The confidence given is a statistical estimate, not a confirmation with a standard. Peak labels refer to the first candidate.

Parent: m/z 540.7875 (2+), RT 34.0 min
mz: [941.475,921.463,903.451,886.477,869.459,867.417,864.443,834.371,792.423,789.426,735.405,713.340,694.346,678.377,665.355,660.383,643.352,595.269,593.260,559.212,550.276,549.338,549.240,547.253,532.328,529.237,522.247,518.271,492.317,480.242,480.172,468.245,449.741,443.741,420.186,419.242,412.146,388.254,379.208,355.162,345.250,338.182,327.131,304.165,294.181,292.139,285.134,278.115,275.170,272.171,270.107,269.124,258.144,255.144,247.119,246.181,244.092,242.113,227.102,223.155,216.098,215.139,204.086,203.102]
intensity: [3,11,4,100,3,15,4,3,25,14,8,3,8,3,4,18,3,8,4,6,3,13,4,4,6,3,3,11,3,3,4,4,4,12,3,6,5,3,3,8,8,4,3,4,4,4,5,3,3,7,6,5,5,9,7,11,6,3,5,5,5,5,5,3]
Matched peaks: 272.171 = y2 +PR, 419.242 = y3 +F, 532.328 = y4 +I, 660.383 = y5 +Q, 789.426 = y6 +E, 886.477 = y7 +P, 443.741 = y7^2, 292.139 = b2 +(cam)-HP, 549.240 = b4 +EQ, 255.144 = y2-NH3, 643.352 = y5-NH3, 869.459 = y7-NH3, 355.162 = int(PEQ), 468.245 = int(PEQI)
Sequence: (cam)-HPEQIFPR
Match confidence: 55%
Close rivals: H(cam)PEQIFPR (30%)
Too few site-determining ions to place the modification firmly.
Protein match: Small ribosomal subunit protein uS9m (MRPS9, P82933) | Location: 127-134 | Organism: Homo sapiens

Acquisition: The sample was prepared from Homo sapiens. Sample details: strain: HEK293T; material: cells; genotype: wild type. Digested with trypsin. MS instrument: Q Exactive | fragmentation: HCD.